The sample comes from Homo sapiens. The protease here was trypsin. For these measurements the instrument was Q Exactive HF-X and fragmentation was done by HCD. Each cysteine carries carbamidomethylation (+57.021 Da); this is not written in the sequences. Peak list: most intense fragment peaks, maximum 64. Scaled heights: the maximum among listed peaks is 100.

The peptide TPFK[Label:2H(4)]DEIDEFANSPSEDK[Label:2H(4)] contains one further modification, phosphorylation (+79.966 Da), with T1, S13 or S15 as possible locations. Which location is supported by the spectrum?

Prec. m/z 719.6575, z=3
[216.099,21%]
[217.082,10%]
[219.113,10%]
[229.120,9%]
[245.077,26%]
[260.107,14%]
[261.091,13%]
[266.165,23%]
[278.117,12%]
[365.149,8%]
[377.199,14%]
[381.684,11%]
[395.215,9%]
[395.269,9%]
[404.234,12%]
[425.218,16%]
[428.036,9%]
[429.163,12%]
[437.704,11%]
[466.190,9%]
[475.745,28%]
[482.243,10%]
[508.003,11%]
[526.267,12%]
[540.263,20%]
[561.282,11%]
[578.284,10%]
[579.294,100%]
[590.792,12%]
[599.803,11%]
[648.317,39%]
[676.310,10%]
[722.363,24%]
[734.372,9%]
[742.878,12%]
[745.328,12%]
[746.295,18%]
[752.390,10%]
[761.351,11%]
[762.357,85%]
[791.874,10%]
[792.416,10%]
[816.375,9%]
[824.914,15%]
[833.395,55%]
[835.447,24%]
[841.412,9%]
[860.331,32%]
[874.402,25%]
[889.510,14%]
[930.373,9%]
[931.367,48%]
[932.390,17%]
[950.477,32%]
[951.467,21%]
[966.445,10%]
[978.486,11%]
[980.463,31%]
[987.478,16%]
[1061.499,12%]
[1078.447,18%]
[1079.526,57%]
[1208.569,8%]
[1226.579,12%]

Judged by y4 at 482.243 and y5 at 579.294, the fit is to S13 and not to S15. Checked against y7 at 860.331, y8 at 931.367 and b9 at 1079.526: S13 fits, no fit for T1. The peptide is TPFK[Label:2H(4)]DEIDEFANS[Phospho]PSEDK[Label:2H(4)]; the site is S13.

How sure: almost certain, 99%
Fragment annotation: 266.165 = y2, 395.215 = y3, 482.243 = y4, 579.294 = y5, 746.295 = y6, 860.331 = y7, 931.367 = y8, 466.190 = y8++, 1078.447 = y9, 722.363 = b6, 835.447 = b7, 950.477 = b8, 475.745 = b8++, 1079.526 = b9, 540.263 = b9++, 1226.579 = b10, 377.199 = y3-H2O, 561.282 = y5-H2O, 648.317 = y6-H3PO4, 762.357 = y7-H3PO4, 381.684 = y7-H3PO4++, 833.395 = y8-H3PO4, 980.463 = y9-H3PO4, 1061.499 = b9-H2O, 1208.569 = b10-H2O, 217.082 = internal-SE, 219.113 = internal-FA, 229.120 = internal-ID, 245.077 = internal-DE, 429.163 = internal-PSED